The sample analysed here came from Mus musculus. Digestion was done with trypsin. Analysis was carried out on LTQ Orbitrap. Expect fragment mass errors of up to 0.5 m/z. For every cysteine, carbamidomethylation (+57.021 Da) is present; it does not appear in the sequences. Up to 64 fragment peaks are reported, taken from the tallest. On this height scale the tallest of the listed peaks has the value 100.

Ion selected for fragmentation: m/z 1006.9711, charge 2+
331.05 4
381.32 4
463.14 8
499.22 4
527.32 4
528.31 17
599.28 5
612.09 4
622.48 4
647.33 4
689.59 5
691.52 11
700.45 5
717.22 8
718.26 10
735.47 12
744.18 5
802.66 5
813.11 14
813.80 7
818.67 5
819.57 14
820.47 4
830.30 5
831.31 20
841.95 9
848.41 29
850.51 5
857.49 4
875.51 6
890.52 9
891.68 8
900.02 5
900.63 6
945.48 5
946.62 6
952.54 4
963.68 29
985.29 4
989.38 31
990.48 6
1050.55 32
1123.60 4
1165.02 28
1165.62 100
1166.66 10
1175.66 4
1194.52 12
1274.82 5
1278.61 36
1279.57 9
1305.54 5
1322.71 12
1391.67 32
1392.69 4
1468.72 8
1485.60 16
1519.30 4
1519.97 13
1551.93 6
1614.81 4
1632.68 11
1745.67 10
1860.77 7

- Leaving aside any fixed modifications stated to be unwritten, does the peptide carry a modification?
  Yes. To be listed: a heavy SILAC label on K16.

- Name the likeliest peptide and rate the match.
  SNEYQLIDCAQYFLDK(+6.02)
Reliability: 99%

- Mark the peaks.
  331.05 (b3) | 381.32 (y3) | 528.31 (y4) | 622.48 (b5) | 691.52 (y5) | 717.22 (b6-H2O) | 718.26 (b6-NH3) | 735.47 (b6) | 819.57 (y6) | 830.30 (b7-H2O) | 831.31 (b7-NH3) | 841.95 (y13 2+) | 848.41 (b7) | 890.52 (y7) | 945.48 (b8-H2O) | 946.62 (b8-NH3) | 963.68 (y15 2+ or b8) | 1050.55 (y8) | 1123.60 (b9) | 1165.62 (y9) | 1166.66 (y9 iso1) | 1194.52 (b10) | 1278.61 (y10) | 1279.57 (y10 iso1) | 1305.54 (b11-NH3) | 1322.71 (b11) | 1391.67 (y11) | 1392.69 (y11 iso1) | 1468.72 (b12-NH3) | 1485.60 (b12) | 1519.97 (y12) | 1614.81 (b13-H2O) | 1632.68 (b13) | 1745.67 (b14) | 1860.77 (b15)